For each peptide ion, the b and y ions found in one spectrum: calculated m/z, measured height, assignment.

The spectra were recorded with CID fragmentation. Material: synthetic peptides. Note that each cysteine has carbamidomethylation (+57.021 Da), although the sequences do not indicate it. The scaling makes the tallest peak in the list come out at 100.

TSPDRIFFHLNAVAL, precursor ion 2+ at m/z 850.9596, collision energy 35
551.277|4 (b9++)
557.268|1 (b5)
600.372|1 (y6)
607.819|4 (b10++)
650.880|4 (y11++)
664.841|26 (b11++)
670.352|3 (b6)
700.359|75 (b12++)
737.430|14 (y7)
749.894|100 (b13++)
756.920|9 (y13++)
785.412|84 (b14++)
800.436|1 (y14++)
817.420|9 (b7)
884.499|5 (y8)
964.489|11 (b8)
1031.567|2 (y9)
1101.548|9 (b9)
1214.632|9 (b10)

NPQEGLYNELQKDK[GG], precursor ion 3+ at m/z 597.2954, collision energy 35
212.103|3 (b2)
261.156|21 (y1)
316.672|5 (y4++)
340.162|7 (b3)
373.214|21 (y5++)
376.183|16 (y2)
437.735|3 (y6++)
469.204|12 (b4)
494.757|17 (y7++)
504.278|52 (y3)
526.226|2 (b5)
576.288|38 (y8++)
632.336|100 (y4)
632.830|26 (y9++)
639.310|31 (b6)
661.341|31 (y10++)
725.862|34 (y11++)
745.420|38 (y5)
765.365|52 (b13++)
789.892|26 (y12++)
802.373|24 (b7)
838.418|34 (y13++)
874.463|7 (y6)
916.416|12 (b8)
988.506|3 (y7)
1045.458|45 (b9)
1158.543|3 (b10)
1286.601|3 (b11)

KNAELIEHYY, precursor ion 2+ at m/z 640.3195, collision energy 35
243.145|3 (b2)
278.658|2 (b5++)
314.182|2 (b3)
345.145|19 (y2)
399.721|3 (b7++)
419.211|1 (y6++)
443.225|4 (b4)
468.251|54 (b8++)
482.203|17 (y3)
483.732|2 (y7++)
519.251|6 (y8++)
549.783|100 (b9++)
556.309|16 (b5)
576.272|7 (y9++)
611.246|26 (y4)
669.393|16 (b6)
724.330|12 (y5)
798.436|22 (b7)
837.414|15 (y6)
935.495|49 (b8)
966.457|9 (y7)
1037.494|14 (y8)
1151.537|46 (y9)

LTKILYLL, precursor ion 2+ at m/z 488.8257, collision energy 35
215.139|14 (b2)
228.663|3 (b4++)
245.186|71 (y2)
343.234|8 (b3)
366.736|6 (b6++)
408.249|86 (y3)
423.278|67 (b7++)
432.284|20 (y7++)
456.318|12 (b4)
521.333|5 (y4)
569.402|100 (b5)
634.417|6 (y5)
732.465|52 (b6)
762.512|47 (y6)
845.549|95 (b7)
863.560|9 (y7)

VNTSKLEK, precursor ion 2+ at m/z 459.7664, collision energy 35
147.113|16 (y1)
214.119|25 (b2)
259.171|2 (y4++)
265.650|1 (b5++)
276.155|9 (y2)
302.687|5 (y5++)
315.166|14 (b3)
322.192|5 (b6++)
353.211|10 (y6++)
386.714|16 (b7++)
389.239|20 (y3)
402.198|34 (b4)
410.232|70 (y7++)
517.334|17 (y4)
530.293|16 (b5)
604.366|39 (y5)
643.377|7 (b6)
705.414|100 (y6)
772.420|30 (b7)
819.457|17 (y7)

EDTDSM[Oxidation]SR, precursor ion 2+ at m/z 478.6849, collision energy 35
175.119|8 (y1)
245.077|2 (b2)
262.151|17 (y2)
356.650|15 (y6++)
409.186|10 (y3)
414.164|4 (y7++)
461.151|100 (b4)
496.218|18 (y4)
548.183|2 (b5)
611.245|9 (y5)
695.219|4 (b6)
712.293|6 (y6)
782.251|5 (b7)
827.320|2 (y7)

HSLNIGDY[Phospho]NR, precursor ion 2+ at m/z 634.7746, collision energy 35
225.098|28 (b2)
289.162|3 (y2)
338.182|12 (b3)
409.166|2 (y6++)
452.225|23 (b4)
466.187|3 (y7++)
532.192|48 (y3)
547.719|15 (b9++)
565.309|44 (b5)
566.245|10 (y9++)
622.331|12 (b6)
647.219|9 (y4)
704.240|100 (y5)
737.358|32 (b7)
817.324|37 (y6)
931.367|53 (y7)
980.387|3 (b8)
1044.451|72 (y8)
1094.430|8 (b9)
1131.483|42 (y9)

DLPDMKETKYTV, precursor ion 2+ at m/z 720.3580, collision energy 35
219.134|1 (y2)
229.118|1 (b2)
382.197|2 (y3)
441.198|2 (b4)
500.263|6 (y8++)
510.292|2 (y4)
529.763|1 (b9++)
557.776|2 (y9++)
572.238|2 (b5)
606.302|100 (y10++)
611.340|13 (y5)
661.818|8 (b11++)
662.844|41 (y11++)
740.383|4 (y6)
829.376|3 (b7)
868.477|6 (y7)
930.424|3 (b8)
999.518|9 (y8)
1058.519|8 (b9)
1114.545|3 (y9)
1211.598|8 (y10)
1221.582|4 (b10)

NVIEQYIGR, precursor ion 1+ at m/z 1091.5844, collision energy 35
327.203|5 (b3)
345.224|4 (y3)
456.245|7 (b4)
508.288|6 (y4)
584.304|11 (b5)
636.346|100 (y5)
747.367|35 (b6)
765.389|8 (y6)
860.451|12 (b7)
878.473|6 (y7)
917.473|3 (b8)
977.541|12 (y8)

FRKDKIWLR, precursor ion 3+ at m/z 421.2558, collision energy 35
175.119|35 (y1)
288.203|15 (y2)
294.187|7 (y4++)
338.200|3 (b5++)
358.234|3 (y5++)
394.742|2 (b6++)
474.282|18 (y3)
479.795|2 (y7++)
487.782|100 (b7++)
544.324|60 (b8++)
587.366|64 (y4)
715.461|5 (y5)
974.557|8 (b7)

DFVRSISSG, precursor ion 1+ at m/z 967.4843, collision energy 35
362.171|1 (b3)
518.272|5 (b4)
605.304|2 (b5)
606.321|1 (y6)
705.389|3 (y7)
718.388|2 (b6)
805.420|3 (b7)
852.457|100 (y8)
892.452|4 (b8)

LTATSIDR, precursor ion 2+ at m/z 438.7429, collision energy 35
175.119|1 (y1)
215.139|31 (b2)
290.146|3 (y2)
331.677|1 (y6++)
382.201|1 (y7++)
387.224|9 (b4)
403.230|9 (y3)
474.256|3 (b5)
490.262|18 (y4)
591.310|24 (y5)
662.347|100 (y6)
763.394|9 (y7)

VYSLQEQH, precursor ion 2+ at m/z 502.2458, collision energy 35
263.139|31 (b2)
284.135|1 (y2)
350.171|9 (b3)
371.180|2 (y6++)
413.178|10 (y3)
452.712|11 (y7++)
463.255|2 (b4)
541.237|12 (y4)
591.314|5 (b5)
654.321|11 (y5)
720.356|1 (b6)
741.353|100 (y6)
848.415|2 (b7)
904.416|4 (y7)

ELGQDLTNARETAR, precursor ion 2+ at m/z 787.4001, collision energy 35
347.204|9 (y3)
409.217|2 (y7++)
459.741|2 (y8++)
476.246|7 (y4)
516.283|100 (y9++)
573.797|6 (y10++)
632.347|2 (y5)
637.826|5 (y11++)
656.325|2 (b6)
666.337|8 (y12++)
700.344|1 (b13++)
703.385|6 (y6)
722.879|51 (y13++)
757.373|8 (b7)
918.475|2 (y8)
1031.559|5 (y9)
1098.554|3 (b10)
1227.596|8 (b11)
1328.644|1 (b12)
1399.681|6 (b13)